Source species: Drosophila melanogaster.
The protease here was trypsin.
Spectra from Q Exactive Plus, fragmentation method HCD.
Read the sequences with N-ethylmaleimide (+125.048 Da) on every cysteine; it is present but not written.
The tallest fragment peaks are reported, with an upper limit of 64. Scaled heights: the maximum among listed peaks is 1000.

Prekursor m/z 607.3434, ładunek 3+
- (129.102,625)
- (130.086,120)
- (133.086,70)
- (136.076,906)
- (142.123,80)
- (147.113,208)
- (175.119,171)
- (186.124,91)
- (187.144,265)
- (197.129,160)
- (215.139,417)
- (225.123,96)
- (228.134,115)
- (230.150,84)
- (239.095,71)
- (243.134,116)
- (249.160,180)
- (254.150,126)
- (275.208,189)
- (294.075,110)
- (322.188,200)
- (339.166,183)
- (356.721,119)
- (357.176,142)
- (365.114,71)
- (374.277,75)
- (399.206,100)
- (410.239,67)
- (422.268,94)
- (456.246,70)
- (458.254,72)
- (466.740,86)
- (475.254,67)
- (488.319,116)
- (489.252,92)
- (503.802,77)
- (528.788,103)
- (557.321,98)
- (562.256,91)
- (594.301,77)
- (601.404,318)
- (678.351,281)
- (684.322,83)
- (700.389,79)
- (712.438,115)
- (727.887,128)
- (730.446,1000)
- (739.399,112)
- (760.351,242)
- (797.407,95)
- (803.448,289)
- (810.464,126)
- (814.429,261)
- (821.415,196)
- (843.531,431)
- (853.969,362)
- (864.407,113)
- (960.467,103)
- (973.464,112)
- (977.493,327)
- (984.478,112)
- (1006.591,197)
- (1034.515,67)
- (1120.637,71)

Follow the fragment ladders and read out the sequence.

With a charge of 3+, the precursor at m/z 607.3434 amounts to 1819.008 Da as a neutral molecule.

The y series is read from the C-terminus and starts from water plus a proton (19.018):
y1 147.113: +128.095 = K
y2 275.208: +128.095 = K
y3 374.277: +99.069 = V
y4 488.319: +114.042 = N
y5 601.404: +113.085 = L/I
y6 730.446: +129.042 = E
y7 843.531: +113.085 = L/I
y8 1006.591: +163.060 = Y
y9 1120.637: +114.046 = N
Whole peptide (MH+) minus the last y ion: 699.38 = an open gap

b series, N-terminal residue first, counted from a proton (1.007):
b2 215.139: +214.132 = perhaps L/I + T (order unknown)
b 700.389: +485.250 = an open gap
b 814.429: +114.040 = N
b 977.493: +163.064 = Y

That gives [gap 214.132][gap 485.250]NYLELNVKK; these steps do not settle the rest. I and L are not distinguished.

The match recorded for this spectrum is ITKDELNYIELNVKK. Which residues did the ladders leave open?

214.132: IT, 214.132 by calculation
485.250: KDEL, 485.249 by calculation
Peptide mass: 1819.009 Da (calculated).

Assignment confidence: confident
Marked peaks: 129.10 = y1-H2O, 130.09 = y1-NH3, 136.08 = immonium Y, 147.11 = y1, 187.14 = a2, 197.13 = b2-H2O, 215.14 = b2, 225.12 = EL-H2O internal, 228.13 = LN internal, 230.15 = TK internal, 243.13 = EL internal, 275.21 = y2, 339.17 = ELN-H2O internal, 356.72 = y6-H2O^2, 357.18 = ELN internal, 374.28 = y3, 399.21 = b7-NH3^2, 422.27 = y7^2, 456.25 = ELNV internal, 488.32 = y4, 489.25 = b8^2, 503.80 = y8^2, 601.40 = y5, 700.39 = b6, 712.44 = y6-H2O, 730.45 = y6, 739.40 = y12^2, 797.41 = b7-NH3, 803.45 = y13^2, 814.43 = b7, 843.53 = y7, 853.97 = y14^2, 960.47 = b8-NH3, 977.49 = b8, 1006.59 = y8, 1120.64 = y9